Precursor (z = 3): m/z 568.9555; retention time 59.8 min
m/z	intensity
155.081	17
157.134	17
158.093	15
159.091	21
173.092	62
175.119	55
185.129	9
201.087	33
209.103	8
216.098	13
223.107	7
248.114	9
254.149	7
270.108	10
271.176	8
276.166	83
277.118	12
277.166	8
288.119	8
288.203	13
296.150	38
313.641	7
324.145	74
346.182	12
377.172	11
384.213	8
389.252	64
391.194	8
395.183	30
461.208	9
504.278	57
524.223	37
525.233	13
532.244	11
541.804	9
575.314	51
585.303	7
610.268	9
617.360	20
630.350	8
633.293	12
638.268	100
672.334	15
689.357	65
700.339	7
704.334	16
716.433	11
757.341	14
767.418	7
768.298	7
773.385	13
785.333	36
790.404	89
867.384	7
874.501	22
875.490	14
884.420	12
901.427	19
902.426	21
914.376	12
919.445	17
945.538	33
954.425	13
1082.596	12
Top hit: AESAYTHASAVLIDTR (99%)
Mods: none
Molecular formula: C73H117N21O26
Mass error: -1.9 ppm
Explained intensity: 30%
Cleavages seen: 11 of 15
Source protein: Chromosome partition protein Smc (smc, Q1LNG7)
Location: 690-705
Neutral mass: 1703.845 Da
Residues the ladder does not order: A1-E2, A4-T6, S9-A10
What each peak is:
155.081	17	unknown
157.134	17	unknown
158.093	15	y1-NH3+
159.091	21	unknown
173.092	62	a2+
175.119	55	y1+
185.129	9	unknown
201.087	33	b2+
209.103	8	unknown
216.098	13	unknown
223.107	7	unknown
248.114	9	unknown
254.149	7	unknown
270.108	10	b3-H2O+
271.176	8	unknown
276.166	83	y2+
277.118	12	unknown
277.166	8	unknown
288.119	8	b3+
288.203	13	unknown
296.150	38	unknown
313.641	7	unknown
324.145	74	unknown
346.182	12	unknown
377.172	11	unknown
384.213	8	unknown
389.252	64	unknown
391.194	8	y3+
395.183	30	unknown
461.208	9	unknown
504.278	57	y4+
524.223	37	unknown
525.233	13	unknown
532.244	11	unknown
541.804	9	y10++
575.314	51	unknown
585.303	7	unknown
610.268	9	unknown
617.360	20	y5+
630.350	8	unknown
633.293	12	unknown
638.268	100	unknown
672.334	15	unknown
689.357	65	unknown
700.339	7	unknown
704.334	16	unknown
716.433	11	y6+
757.341	14	unknown
767.418	7	unknown
768.298	7	unknown
773.385	13	unknown
785.333	36	unknown
790.404	89	unknown
867.384	7	unknown
874.501	22	y8+
875.490	14	unknown
884.420	12	unknown
901.427	19	unknown
902.426	21	unknown
914.376	12	unknown
919.445	17	unknown
945.538	33	y9+
954.425	13	unknown
1082.596	12	y10+
Another precursor seems to contribute: HWAENFETNADTIR, 3+, precursor 568.60. Ions: y2+ 288.20, b2+ 324.15, y3+ 389.25, b3+ 395.18, b4+ 524.22, y5+ 575.31, b5+ 638.27, y6+ 689.36, b6+ 785.33, y7+ 790.40, b7+ 914.38, y8+ 919.45

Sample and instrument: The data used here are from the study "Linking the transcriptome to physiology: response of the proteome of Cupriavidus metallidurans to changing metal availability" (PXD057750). Sample species: Cupriavidus metallidurans CH34. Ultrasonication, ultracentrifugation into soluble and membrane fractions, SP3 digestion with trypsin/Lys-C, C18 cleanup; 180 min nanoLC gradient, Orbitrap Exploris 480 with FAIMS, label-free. Sample details: medium: Tris-buffered mineral salt medium with sodium gluconate. Protease used: trypsin. Spectra were recorded on Orbitrap Exploris 480 using HCD fragmentation.